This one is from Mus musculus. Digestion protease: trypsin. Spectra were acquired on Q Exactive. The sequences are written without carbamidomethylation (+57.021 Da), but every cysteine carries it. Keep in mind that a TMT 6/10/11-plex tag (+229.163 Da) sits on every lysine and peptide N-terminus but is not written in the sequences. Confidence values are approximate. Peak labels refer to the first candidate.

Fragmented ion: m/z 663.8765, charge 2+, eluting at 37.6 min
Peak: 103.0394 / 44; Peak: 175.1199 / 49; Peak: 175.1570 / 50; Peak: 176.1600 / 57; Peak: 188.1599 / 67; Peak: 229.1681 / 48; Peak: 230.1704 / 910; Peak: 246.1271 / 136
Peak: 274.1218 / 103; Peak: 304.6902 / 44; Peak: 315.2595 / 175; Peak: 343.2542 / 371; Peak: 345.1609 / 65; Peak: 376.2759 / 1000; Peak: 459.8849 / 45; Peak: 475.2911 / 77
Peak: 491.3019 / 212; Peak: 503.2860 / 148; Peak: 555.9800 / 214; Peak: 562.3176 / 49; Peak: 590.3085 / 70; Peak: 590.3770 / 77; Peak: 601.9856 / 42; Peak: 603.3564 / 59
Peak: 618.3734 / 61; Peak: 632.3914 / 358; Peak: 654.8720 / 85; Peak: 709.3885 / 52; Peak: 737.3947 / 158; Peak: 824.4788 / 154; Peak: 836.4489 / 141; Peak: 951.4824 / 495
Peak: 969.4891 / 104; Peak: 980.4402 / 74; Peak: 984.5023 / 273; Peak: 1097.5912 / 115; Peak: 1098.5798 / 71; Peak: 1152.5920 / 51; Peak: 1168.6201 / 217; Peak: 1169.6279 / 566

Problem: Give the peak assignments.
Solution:
y1: 376.2759
y2: 491.3019
y3: 590.3770
y5: 824.4788
y6: 984.5023
b1: 343.2542
b2: 503.2860
b4: 737.3947
b5: 836.4489
b6: 951.4824
a1: 315.2595
a2: 475.2911
a3: 562.3176
a4: 709.3885
precursor-H2O++: 654.8720
tag ion: 230.1704

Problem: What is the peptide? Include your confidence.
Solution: LCSFVDK
Estimated probability: 0.99

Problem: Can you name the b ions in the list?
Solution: b1, b2, b4, b5 and b6.

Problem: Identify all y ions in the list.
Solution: y1, y2, y3, y5 and y6.